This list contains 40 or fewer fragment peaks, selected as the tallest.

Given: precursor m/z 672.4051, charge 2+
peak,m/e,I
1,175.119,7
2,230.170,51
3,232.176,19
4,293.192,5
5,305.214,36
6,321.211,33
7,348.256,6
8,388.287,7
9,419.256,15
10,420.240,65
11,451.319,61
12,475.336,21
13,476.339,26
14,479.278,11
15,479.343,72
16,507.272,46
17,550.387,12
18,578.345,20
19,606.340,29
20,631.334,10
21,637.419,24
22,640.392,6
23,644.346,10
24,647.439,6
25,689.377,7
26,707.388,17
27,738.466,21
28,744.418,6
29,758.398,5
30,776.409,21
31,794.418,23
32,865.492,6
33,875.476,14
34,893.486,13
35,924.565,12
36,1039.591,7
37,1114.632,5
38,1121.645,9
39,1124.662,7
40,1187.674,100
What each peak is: 420.24 is b_1; 451.32 is y_1; 507.27 is b_2; 305.21 is cleaved tag; 606.34 is b_3; 637.42 is y_3; 794.42 is b_5; 738.47 is y_4; 776.41 is b_5-H2O; 578.35 is a_3; 707.39 is b_4; 875.48 is b_6-H2O; 893.49 is b_6; 550.39 is y_2; 924.57 is y_6; 479.28 is a_2; 689.38 is b_4-H2O; 865.49 is a_6
Top hit: [TMTpro]-DSVTSVK[TMTpro] [0.99]
Chemical formula: C46[13C]14H104N10[15N]4O19
Calculated mass: 1342.7953 Da
Share of listed intensity explained: 50%
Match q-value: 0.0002
From protein: ADP-ribosylation factor-like protein 6 (Arl6, O88848)
Location: 136-142

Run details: Sample origin: Mus musculus. The digestion used trypsin. The instrument used was Orbitrap Fusion Lumos.